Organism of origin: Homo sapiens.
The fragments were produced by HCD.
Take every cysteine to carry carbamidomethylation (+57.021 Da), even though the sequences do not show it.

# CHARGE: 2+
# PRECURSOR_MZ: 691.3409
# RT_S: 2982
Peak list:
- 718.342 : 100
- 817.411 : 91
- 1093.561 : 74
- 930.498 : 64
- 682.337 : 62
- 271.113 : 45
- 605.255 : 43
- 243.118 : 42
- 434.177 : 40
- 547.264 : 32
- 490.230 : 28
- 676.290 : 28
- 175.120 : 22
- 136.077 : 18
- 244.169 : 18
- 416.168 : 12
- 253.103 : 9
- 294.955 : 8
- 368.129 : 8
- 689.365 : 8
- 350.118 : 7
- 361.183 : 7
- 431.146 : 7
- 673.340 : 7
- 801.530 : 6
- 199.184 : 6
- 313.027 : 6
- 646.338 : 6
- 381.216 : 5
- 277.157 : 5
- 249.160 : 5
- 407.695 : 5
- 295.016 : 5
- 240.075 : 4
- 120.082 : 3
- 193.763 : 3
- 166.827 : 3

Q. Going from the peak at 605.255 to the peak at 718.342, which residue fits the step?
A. Peak-to-peak difference 113.087; matches leucine or isoleucine (L/I), residue mass 113.084.

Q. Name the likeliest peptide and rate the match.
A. CKYLVLDEADR (probable, 90%)

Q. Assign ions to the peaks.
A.
175.12 → y1
361.18 → y3
490.23 → y4
605.26 → y5
718.34 → y6
817.41 → y7
930.50 → y8
1093.56 → y9
646.34 → b5-H2O
682.34 → precursor-H2O^2
249.16 → internal-YL-CO
277.16 → internal-YL
431.15 → internal-DEAD
136.08 → imm. Y

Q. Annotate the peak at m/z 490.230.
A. m/z 490.230 represents y4, namely the last 4 residues (EADR), charge 1+.

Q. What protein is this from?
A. ATP-dependent RNA helicase DDX3X (DDX3X, O00571), residues 341 to 351; it is shared, with other genes numbering 1.

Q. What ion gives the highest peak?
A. The ion y6 gives the peak at m/z 718.342; it corresponds to the last 6 residues (LDEADR), charge 1+.

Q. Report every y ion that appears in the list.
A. y1, y3, y4, y5, y6, y7, y8 and y9.